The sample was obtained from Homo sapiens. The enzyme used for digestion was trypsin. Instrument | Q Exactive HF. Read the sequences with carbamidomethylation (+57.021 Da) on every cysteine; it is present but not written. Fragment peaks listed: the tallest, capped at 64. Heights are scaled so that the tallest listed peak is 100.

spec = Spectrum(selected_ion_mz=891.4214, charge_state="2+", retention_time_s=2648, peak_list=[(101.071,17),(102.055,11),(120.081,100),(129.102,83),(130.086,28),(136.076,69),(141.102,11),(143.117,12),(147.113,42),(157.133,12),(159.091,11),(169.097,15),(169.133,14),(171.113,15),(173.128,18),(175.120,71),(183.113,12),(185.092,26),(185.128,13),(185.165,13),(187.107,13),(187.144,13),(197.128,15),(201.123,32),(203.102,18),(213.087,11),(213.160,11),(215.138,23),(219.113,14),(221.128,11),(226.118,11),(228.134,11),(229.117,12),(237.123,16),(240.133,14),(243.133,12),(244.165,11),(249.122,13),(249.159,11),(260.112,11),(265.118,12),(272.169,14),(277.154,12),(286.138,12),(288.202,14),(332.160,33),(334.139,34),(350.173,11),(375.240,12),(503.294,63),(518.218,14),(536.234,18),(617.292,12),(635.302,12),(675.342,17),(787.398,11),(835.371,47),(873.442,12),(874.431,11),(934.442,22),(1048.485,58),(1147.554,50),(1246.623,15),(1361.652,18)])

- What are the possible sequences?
  TTFAN[+0.9840]VVNVCGN[+0.9840]QSIR (prob. 95%)

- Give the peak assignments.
  101.07: immonium Q, 120.08: immonium F, 173.13: SI-CO internal, 175.12: y1, 183.11: SI-H2O internal, 185.09: b2-H2O, 201.12: SI internal, 203.10: b2, 219.11: FA internal, 221.13: TF-CO internal, 249.12: TF internal, 286.14: AN[+0.9840]V internal, 288.20: y2, 332.16: b3-H2O, 334.14: FAN[+0.9840] internal, 350.17: b3, 375.24: y3, 503.29: y4, 518.22: b5-H2O, 536.23: b5, 617.29: b6-H2O, 635.30: b6, 675.34: y6, 835.37: y7, 934.44: y8, 1048.49: y9, 1147.55: y10, 1246.62: y11, 1361.65: y12

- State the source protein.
  Eosinophil cationic protein (RNASE3, P12724), residues 73 to 88.